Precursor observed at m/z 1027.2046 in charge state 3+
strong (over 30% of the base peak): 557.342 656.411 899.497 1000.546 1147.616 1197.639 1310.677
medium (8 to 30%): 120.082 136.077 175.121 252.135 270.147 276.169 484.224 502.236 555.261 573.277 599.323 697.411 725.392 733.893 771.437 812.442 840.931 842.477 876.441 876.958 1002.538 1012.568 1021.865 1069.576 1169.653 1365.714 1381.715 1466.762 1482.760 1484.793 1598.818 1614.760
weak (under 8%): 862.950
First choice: LRQWLDSLGQPATMTAYFTGADVPALTR
Est. probability: 0.99
Runners-up: n/a
Molecular formula: C138H215N37O41S | Monoisotopic mass: 3078.5597 Da | Precursor error: +10.5 ppm | Matched intensity: 88% | Cleavages seen: 19 of 27 | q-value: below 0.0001 | Source protein: Alcohol dehydrogenase (C3Y92_16320, A0A4V0YR64) | Location: 340-367 | Observed mass: 3078.592 Da
Identified fragments: 120.082 imm F, 136.077 imm Y, 175.121 y1+, 252.135 int PAT-H2O, 270.147 int PAT, 276.169 y2+, 502.236 int PATMT, 557.342 y5+, 599.323 b10++, 656.411 y6+, 697.411 b5+, 733.893 b13++, 771.437 y7+, 812.442 b6+, 840.931 b15-H2O++, 842.477 y8+, 876.441 b16-H2O++, 899.497 y9+, 1000.546 y10+, 1012.568 b8+, 1069.576 b9+, 1147.616 y11+, 1169.653 a10+, 1197.639 b10+, 1310.677 y12+, 1365.714 b12+, 1381.715 y13+, 1466.762 b13+, 1482.760 y14+

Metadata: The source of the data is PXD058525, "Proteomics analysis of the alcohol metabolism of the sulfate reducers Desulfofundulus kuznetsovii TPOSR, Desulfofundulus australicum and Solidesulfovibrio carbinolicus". Digestion protease: trypsin. The peptide ions were fragmented by HCD; the mass spectrometer was Orbitrap Exploris 480.